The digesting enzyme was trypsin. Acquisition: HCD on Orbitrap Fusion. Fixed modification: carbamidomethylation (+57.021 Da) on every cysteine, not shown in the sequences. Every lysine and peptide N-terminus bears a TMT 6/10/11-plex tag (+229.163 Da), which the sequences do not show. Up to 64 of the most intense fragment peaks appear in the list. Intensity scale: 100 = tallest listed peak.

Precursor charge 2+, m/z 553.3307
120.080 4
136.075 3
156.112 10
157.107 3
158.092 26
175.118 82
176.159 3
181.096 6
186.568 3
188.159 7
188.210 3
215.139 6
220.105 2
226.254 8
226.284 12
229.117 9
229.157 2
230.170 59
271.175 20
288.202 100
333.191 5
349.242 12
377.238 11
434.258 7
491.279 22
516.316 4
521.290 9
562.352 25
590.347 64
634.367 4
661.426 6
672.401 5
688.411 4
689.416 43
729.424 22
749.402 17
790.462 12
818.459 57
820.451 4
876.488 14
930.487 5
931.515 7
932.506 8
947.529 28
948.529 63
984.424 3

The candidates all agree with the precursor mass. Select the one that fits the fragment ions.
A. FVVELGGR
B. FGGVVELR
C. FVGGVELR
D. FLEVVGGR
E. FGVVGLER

B
The b and y ion matches total 3 for A, 11 for B, 8 for C, 3 for D and 6 for E.

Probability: 99%
Ions assigned:
  120.08 immonium F
  157.11 y1-H2O+
  158.09 y1-NH3+
  175.12 y1+
  229.12 internal-VE
  230.17 intact tag
  271.18 y2-NH3+
  288.20 y2+
  349.24 a1+
  377.24 b1+
  434.26 b2+
  491.28 b3+
  516.32 y4+
  562.35 a4+
  590.35 b4+
  661.43 a5+
  672.40 y6+
  689.42 b5+
  729.42 y7+
  790.46 a6+
  818.46 b6+